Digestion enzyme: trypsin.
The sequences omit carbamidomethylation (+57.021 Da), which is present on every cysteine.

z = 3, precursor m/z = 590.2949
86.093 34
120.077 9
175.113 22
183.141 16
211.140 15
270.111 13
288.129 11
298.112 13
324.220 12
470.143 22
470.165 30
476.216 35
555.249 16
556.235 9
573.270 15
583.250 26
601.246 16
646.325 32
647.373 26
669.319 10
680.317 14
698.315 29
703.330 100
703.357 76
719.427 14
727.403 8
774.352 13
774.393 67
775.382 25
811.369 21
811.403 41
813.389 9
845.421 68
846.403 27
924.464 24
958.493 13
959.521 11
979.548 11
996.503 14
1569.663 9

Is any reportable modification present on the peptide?
None.

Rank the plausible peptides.
EWGDIPIIAAGGIWDR
P(correct): 0.99

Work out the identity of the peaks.
288.129 [a2], 470.165 [b4-H2O], 476.216 [y3], 583.250 [b5-H2O], 646.325 [y5], 680.317 [b6-H2O], 698.315 [b6], 703.357 [y6], 727.403 [y14++], 774.393 [y7], 811.403 [b7], 845.421 [y8], 924.464 [b8], 958.493 [y9]

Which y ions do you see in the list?
y3, y5, y6, y7, y8, y9 and y14.